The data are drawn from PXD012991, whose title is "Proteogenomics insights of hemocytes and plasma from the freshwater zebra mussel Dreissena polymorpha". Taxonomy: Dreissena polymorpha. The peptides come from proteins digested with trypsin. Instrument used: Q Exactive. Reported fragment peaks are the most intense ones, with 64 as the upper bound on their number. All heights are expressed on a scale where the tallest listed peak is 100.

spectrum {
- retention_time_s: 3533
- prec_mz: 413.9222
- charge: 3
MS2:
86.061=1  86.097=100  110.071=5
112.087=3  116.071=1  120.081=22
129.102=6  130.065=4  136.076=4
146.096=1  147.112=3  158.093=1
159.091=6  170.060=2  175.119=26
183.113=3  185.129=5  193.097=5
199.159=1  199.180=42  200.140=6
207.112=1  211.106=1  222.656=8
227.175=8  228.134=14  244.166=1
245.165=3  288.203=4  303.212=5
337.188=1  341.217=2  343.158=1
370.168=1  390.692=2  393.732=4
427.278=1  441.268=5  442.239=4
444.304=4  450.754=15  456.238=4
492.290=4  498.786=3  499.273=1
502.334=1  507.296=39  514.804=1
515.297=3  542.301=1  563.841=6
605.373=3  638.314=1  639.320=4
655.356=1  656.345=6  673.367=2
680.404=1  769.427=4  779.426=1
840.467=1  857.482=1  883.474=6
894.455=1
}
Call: LIININDLRR
Assignment confidence: high
Close rivals: none
Modifications: none | Molecular formula: C54H98N18O15 | Matched intensity: 72% | Backbone bonds with an ion: 7 of 9 | Source protein: DNA replication licensing factor MCM3 (DPMN_068947, A0A9D3Z3D3) | Protein positions: 48-57 | Taxon: Dreissena polymorpha | Residues the ladder does not order: N6-D7, L8-R9
Ion assignments: 86.10 -> imm(L/I), 112.09 -> imm(R-NH3), 158.09 -> y1-NH3, 175.12 -> y1, 199.18 -> a2, 200.14 -> IN-CO internal, 222.66 -> y3(2+), 227.18 -> b2, 228.13 -> IN internal, 337.19 -> y5(2+), 341.22 -> IIN internal, 343.16 -> IND internal, 393.73 -> y6(2+), 427.28 -> y3-NH3, 442.24 -> y7-NH3(2+), 444.30 -> y3, 450.75 -> y7(2+), 498.79 -> y8-NH3(2+), 507.30 -> y8(2+), 542.30 -> y4-NH3, 563.84 -> y9(2+), 656.35 -> y5-NH3, 673.37 -> y5, 769.43 -> y6-NH3, 779.43 -> b7-NH3, 883.47 -> y7-NH3